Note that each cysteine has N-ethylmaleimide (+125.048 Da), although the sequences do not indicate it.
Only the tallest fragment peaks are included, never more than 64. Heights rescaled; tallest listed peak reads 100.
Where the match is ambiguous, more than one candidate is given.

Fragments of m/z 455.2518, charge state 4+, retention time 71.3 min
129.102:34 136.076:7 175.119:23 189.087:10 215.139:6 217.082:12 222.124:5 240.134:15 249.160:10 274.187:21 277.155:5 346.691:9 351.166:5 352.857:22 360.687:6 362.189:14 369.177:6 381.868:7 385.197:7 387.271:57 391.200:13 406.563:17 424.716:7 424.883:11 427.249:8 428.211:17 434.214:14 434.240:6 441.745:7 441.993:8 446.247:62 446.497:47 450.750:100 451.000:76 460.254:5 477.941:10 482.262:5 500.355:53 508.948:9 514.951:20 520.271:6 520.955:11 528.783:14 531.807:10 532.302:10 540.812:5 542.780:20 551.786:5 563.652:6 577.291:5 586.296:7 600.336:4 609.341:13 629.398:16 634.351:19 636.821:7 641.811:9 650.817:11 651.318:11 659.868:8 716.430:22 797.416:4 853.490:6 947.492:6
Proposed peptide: EKELTHQVHSEILVR
Assignment confidence: 99%
PTMs: none | Chemical formula: C79H132N24O25 | Calculated mass: 1816.9795 Da | Mass error: -0.8 ppm | Intensity explained: 60% | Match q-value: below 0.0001 | Source protein: Vinculin (Vinc, O46037) | Residues: 178-192 | Order not shown by the fragments: Q7-V8
Fragment assignments:
y1: 175.119
internal SE-CO: 189.087
internal LT: 215.139
internal SE: 217.082
b2-H2O: 240.134
y2: 274.187
b6-H2O 2+: 360.687
b3-H2O: 369.177
y3: 387.271
y10 3+: 406.563
b7-H2O 2+: 424.716
y7 2+: 427.249
precursor-H2O 4+: 450.750
precursor-NH3 4+: 451.000
y12 3+: 477.941
b4-H2O: 482.262
y4: 500.355
y13 3+: 520.955
y9-H2O 2+: 531.807
y9-NH3 2+: 532.302
y9 2+: 540.812
b9-H2O 2+: 542.780
b9 2+: 551.786
y14 3+: 563.652
b10-H2O 2+: 586.296
y10-H2O 2+: 600.336
y10 2+: 609.341
y5: 629.398
b11-H2O 2+: 650.817
b11-H2O 2+ iso1: 651.318
y11 2+: 659.868
y6: 716.430
y7: 853.490
b8-H2O: 947.492

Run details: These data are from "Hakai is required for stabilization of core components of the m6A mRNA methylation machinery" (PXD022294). Origin (species): Drosophila melanogaster. Sample conditions: strain: S2R+; material: cells; genotype: control knockdown (lacZ dsRNA). The digestion used trypsin. The spectra come from Q Exactive Plus, and fragmentation was by HCD.